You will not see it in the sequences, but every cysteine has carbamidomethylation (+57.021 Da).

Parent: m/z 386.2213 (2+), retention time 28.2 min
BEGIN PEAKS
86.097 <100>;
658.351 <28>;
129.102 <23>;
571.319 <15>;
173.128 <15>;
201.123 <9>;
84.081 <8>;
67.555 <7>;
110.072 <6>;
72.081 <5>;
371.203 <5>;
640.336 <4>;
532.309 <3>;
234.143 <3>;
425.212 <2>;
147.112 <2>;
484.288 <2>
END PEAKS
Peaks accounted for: 147.112 (y1+) | 234.143 (y2+) | 371.203 (y3+) | 484.288 (y4+) | 571.319 (y5+) | 658.351 (y6+) | 201.123 (b2+) | 129.102 (y1-H2O+) | 640.336 (y6-H2O+) | 173.128 (a2+) | 425.212 (internal-SSLH) | 84.081 (imm. K-NH3) | 86.097 (imm. L/I) | 110.072 (imm. H)
Proposed peptide: LSSLHSK (prob. 0.99)
Molecular formula: C33H58N10O11; Monoisotopic mass: 770.4287 Da; Intensity explained: 93%; Cleavages seen: 6 of 6; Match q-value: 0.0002; From protein: Propionyl-CoA:succinate CoA transferase (scpC, Q88RH5); Protein positions: 8-14; Precursor neutral mass: 770.428 Da; Order taken from the database: none

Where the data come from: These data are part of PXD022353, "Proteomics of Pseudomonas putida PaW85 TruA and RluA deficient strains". Species sampled: Pseudomonas putida KT2440. Experimental condition: strain: PaW85 (KT2440 isogenic); material: whole cells; genotype: wild type; medium: M9 glucose + casamino acids; time: mid-log phase. The digesting enzyme was trypsin. The instrument was LTQ Orbitrap XL.